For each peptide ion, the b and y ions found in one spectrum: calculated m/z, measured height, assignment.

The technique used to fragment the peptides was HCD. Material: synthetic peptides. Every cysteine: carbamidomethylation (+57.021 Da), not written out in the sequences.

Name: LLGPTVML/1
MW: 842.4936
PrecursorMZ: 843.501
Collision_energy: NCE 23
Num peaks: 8
263.142 1 y2
362.211 2 y3
482.297 9 b5
560.311 34 y5
581.366 100 b6
617.333 79 y6
712.406 59 b7
730.417 6 y7

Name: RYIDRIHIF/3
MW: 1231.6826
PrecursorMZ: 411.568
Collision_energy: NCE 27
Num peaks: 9
166.086 24 y1
279.170 6 y2
343.211 1 y5^2+
352.696 4 b5^2+
409.238 3 b6^2+
477.767 100 b7^2+
534.309 14 b8^2+
548.283 4 b4
800.441 1 y6

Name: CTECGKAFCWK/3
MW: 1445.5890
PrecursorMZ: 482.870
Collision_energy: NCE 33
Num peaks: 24
147.113 45 y1
262.086 17 b2
320.649 5 y4^2+
333.192 41 y2
356.168 2 y5^2+
391.128 10 b3
404.160 2 b7^2+
420.215 10 y6^2+
448.726 23 y7^2+
477.694 2 b8^2+
493.223 47 y3
528.741 100 y8^2+
551.159 1 b4
593.263 47 y9^2+
608.180 2 b5
640.291 48 y4
643.786 48 y10^2+
711.328 70 y5
807.312 2 b7
839.423 7 y6
896.445 22 y7
954.381 3 b8
1056.475 12 y8
1114.411 2 b9

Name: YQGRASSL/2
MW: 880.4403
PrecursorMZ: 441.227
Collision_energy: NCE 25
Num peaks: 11
132.102 7 y1
219.134 15 y2
292.129 20 b2
359.696 6 y7^2+
375.680 10 b7^2+
533.304 1 y5
576.289 1 b5
590.326 100 y6
663.321 12 b6
718.384 29 y7
750.353 11 b7